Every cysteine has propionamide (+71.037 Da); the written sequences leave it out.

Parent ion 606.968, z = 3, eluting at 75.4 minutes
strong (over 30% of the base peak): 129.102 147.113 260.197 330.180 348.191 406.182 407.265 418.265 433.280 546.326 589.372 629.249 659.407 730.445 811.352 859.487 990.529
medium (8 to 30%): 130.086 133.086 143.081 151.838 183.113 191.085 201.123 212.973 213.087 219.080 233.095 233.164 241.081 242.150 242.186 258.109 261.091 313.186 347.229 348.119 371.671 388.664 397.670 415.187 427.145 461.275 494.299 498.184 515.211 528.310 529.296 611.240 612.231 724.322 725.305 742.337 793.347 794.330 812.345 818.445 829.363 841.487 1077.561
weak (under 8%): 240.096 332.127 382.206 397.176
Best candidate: QEEGANLSMEALQASLK
Posterior probability: 99%
Modifications: none
Theoretical neutral mass: 1817.8829 Da
From protein: Solute carrier family 22 member 6 (SLC22A6, Q864Z3)
Protein positions: 298-314
Taxon: Bos taurus
Precursor neutral mass: 1817.882 Da
Annotation: 859.487 y8; 730.445 y7; 260.197 y2; 629.249 b6; 659.407 y6; 990.529 y9; 147.113 y1; 418.265 y4; 546.326 y5; 811.352 b8-H2O; 129.102 y1-H2O; 611.240 b6-H2O; 347.229 y3; 1077.561 y10; 725.305 b7-NH3; 261.091 internal-ME; 241.081 b2-NH3; 612.231 b6-NH3; 812.345 b8-NH3; 201.123 y4-NH3^2+; 130.086 y1-NH3; 742.337 b7; 191.085 internal-SM-CO; 529.296 y5-NH3; 219.080 internal-SM; 528.310 y5-H2O; 498.184 b5-NH3; 242.150 internal-LQ; 242.186 y2-H2O; 829.363 b8; 427.145 b4-NH3; 724.322 b7-H2O; 258.109 b2; 515.211 b5; 348.119 internal-SME; 313.186 internal-ALQ; 233.095 internal-ME-CO; 240.096 b2-H2O; 332.127 internal-MEA

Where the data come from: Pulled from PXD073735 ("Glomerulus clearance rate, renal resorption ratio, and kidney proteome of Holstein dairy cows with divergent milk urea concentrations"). Sample species: Bos taurus. The sample: strain: German Holstein; material: kidney cortex and medulla; medium: total mixed ration, 15% crude protein. The peptides come from proteins digested with trypsin. Mass spectrometer: Q Exactive HF.